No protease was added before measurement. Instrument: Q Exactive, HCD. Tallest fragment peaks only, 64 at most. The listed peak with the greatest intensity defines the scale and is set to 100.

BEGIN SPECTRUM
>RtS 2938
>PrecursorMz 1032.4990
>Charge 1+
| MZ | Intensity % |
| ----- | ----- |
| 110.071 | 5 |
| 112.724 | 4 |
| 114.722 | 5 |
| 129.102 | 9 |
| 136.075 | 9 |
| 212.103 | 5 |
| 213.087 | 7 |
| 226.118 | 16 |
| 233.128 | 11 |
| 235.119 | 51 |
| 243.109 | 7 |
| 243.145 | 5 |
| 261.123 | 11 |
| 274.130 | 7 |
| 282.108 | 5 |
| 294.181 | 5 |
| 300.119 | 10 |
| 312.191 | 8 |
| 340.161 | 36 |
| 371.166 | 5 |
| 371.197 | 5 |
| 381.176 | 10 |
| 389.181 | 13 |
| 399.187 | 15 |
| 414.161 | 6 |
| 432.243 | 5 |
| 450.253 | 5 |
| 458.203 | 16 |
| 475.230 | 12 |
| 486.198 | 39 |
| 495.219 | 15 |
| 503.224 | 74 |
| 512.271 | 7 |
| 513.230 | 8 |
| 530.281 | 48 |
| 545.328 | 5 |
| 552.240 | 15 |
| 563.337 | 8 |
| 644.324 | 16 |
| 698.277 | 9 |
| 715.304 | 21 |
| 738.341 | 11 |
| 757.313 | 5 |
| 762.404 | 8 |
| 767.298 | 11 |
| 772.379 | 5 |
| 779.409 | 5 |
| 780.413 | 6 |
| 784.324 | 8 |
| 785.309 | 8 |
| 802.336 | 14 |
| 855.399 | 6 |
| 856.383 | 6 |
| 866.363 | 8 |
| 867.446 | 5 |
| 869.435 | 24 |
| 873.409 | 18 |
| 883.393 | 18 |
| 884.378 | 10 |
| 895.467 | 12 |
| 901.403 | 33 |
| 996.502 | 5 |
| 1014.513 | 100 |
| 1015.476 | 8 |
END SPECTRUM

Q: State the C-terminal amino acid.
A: Leucine or isoleucine (L/I)

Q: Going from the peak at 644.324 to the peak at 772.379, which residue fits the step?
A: A residue mass of 128.059, that of glutamine (Q), matches the observed gap of 128.055.

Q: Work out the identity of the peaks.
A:
m/z 503.22: b4
m/z 530.28: y5
m/z 486.20: b4-NH3
m/z 340.16: internal-PQN
m/z 901.40: b8
m/z 869.44: y8
m/z 715.30: b6
m/z 883.39: b8-H2O
m/z 873.41: a8
m/z 644.32: y6
m/z 226.12: internal-PQ
m/z 399.19: internal-PDSV
m/z 552.24: internal-PQNPD
m/z 802.34: b7
m/z 389.18: b3
m/z 475.23: a4
m/z 233.13: a2
m/z 261.12: b2
m/z 300.12: internal-PDS
m/z 884.38: b8-NH3
m/z 698.28: b6-NH3
m/z 136.08: imm Y
m/z 1015.48: precursor-NH3
m/z 784.32: b7-H2O
m/z 785.31: b7-NH3
m/z 243.11: internal-QN
m/z 213.09: internal-PD
m/z 512.27: y5-H2O
m/z 414.16: internal-NPDS
m/z 282.11: internal-PDS-H2O
m/z 212.10: internal-NP
m/z 772.38: y7

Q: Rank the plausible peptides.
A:
1. YPQNPDSVL: very strong, 99%